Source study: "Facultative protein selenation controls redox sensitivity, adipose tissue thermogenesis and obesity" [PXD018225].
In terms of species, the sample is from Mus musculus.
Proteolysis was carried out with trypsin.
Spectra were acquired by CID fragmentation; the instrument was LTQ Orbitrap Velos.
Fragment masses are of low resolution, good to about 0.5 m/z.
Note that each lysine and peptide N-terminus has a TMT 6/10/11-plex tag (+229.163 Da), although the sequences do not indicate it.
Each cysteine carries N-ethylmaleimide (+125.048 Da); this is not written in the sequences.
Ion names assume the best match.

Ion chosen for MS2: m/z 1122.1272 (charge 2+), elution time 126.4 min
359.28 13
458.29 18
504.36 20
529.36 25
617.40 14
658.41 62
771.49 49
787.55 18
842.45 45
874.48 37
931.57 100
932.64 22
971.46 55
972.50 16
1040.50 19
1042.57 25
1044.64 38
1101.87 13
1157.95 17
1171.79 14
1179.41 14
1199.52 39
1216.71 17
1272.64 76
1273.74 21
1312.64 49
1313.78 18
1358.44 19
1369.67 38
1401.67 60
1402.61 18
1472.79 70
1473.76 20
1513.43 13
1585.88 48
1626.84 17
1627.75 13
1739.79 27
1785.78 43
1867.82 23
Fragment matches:
504.36	y2 +QK
617.40	y3 +I
787.55	y5 +GL
874.48	y6 +S
931.57	y7 +G
1044.64	y8 +I
1272.64	y9 +C
1401.67	y10 +E
1472.79	y11 +A
1585.88	y12 +L
1785.78	y14 +AE
359.28	b1 +E
458.29	b2 +V
529.36	b3 +A
658.41	b4 +E
771.49	b5 +L
842.45	b6 +A
971.46	b7 +E
1199.52	b8 +C
1312.64	b9 +I
1369.67	b10 +G
1626.84	b13 +SGL
1739.79	b14 +I
1867.82	b15 +Q
932.64	y7 13C
972.50	b7 13C
1273.74	y9 13C
1313.78	b9 13C
1402.61	y10 13C
1473.76	y11 13C
1627.75	b13 13C
Suggested sequence: EVAELAECIGSGLIQK
ID confidence: 0.99
Lower-ranked matches: -
Modifications: only the fixed ones
Mass error: +5.1 ppm
Backbone bonds with an ion: 14 of 15
Protein match: Long-chain-fatty-acid--CoA ligase 1 (Acsl1, P41216)
Residues: 126-141